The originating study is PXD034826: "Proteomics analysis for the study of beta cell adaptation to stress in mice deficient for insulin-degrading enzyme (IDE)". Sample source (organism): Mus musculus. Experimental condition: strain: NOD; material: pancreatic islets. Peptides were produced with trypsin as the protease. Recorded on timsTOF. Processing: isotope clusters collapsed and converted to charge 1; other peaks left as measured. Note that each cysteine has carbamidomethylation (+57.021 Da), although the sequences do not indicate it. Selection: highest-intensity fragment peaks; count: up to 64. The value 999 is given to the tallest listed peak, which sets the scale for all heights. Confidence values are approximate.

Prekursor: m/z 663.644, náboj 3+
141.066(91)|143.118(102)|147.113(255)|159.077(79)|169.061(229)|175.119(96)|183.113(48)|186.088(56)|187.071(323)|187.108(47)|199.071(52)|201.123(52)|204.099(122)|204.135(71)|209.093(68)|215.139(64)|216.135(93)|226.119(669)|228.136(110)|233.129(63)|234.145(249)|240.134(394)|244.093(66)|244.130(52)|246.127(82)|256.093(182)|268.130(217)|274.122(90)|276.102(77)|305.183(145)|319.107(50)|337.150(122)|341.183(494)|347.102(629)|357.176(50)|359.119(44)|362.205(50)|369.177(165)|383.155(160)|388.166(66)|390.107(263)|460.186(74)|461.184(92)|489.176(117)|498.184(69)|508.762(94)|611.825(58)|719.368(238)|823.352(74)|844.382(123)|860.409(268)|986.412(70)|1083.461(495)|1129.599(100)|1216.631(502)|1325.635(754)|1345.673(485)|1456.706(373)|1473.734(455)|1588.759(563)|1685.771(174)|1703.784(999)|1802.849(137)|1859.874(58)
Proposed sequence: EGVDDQESLRPSN[+0.9840]QQASK (prob. 35%); or EGVDDQESLRPSNQ[+0.9840]QASK (prob. 30%); or EGVDDQESLRPSNQQ[+0.9840]ASK (prob. 30%)
Too few site-determining ions to place the modification firmly.
Protein match: Secretogranin-1 (Chgb, P16014)
Fragment annotation (top candidate):
147.11: y1
159.08: a2
169.06: b2-H2O
183.11: int. SL-H2O
187.07: b2
201.12: int. SL
216.14: y2-H2O
234.15: y2
244.09: int. DQ
268.13: b3-H2O
305.18: y3
359.12: int. DDQ
383.16: b4-H2O
498.18: b5-H2O
508.76: y9^2
860.41: y8
1129.60: y10
1216.63: y11
1345.67: y12
1456.71: y13-NH3
1473.73: y13
1588.76: y14
1685.77: y15-H2O
1703.78: y15
1802.85: y16
1859.87: y17